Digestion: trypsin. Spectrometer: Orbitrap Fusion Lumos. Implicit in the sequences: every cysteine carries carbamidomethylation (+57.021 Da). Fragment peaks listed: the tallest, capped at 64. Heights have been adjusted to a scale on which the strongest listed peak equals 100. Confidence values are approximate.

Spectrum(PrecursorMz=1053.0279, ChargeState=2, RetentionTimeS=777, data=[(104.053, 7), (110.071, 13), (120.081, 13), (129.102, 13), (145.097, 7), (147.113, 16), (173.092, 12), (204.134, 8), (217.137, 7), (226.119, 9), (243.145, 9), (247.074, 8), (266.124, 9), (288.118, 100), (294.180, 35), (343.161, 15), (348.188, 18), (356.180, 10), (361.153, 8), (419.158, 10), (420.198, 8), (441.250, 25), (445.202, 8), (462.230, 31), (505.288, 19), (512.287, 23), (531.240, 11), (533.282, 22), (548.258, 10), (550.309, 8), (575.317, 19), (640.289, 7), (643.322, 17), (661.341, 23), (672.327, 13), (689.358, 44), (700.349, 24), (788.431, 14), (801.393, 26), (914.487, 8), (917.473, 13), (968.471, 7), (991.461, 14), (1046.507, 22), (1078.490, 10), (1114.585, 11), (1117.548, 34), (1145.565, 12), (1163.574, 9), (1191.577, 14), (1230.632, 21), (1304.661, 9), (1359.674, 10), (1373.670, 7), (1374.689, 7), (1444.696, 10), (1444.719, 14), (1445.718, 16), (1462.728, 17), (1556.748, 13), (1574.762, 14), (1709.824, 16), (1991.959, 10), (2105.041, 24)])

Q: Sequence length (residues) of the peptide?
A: Peptide length = 20 residues.

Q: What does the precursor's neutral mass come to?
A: 2104.041 Da; that is (m/z − 1.00728) times 2.

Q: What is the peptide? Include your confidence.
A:
  IGPQHQAGSDSLLTGMAFFK (confidence 99%)

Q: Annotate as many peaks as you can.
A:
- 104.053: immonium M
- 110.071: immonium H
- 120.081: immonium F
- 129.102: y1-H2O+
- 147.113: y1+
- 294.180: y2+
- 361.153: int(TGMA)
- 420.198: int(GPQH)
- 441.250: y3+
- 505.288: a5+
- 512.287: y4+
- 531.240: b11-NH3++
- 533.282: b5+
- 643.322: y5+
- 661.341: b6+
- 700.349: y6+
- 801.393: y7+
- 914.487: y8+
- 991.461: b10+
- 1078.490: b11+
- 1114.585: y10+
- 1163.574: a12+
- 1191.577: b12+
- 1304.661: b13+
- 1373.670: y13+
- 1444.719: y14+
- 1445.718: b15-NH3+
- 1462.728: b15+
- 1709.824: y16+
- 1991.959: y19+
- 2105.041: prec+

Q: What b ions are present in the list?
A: b5, b6, b10, b11, b12, b13 and b15.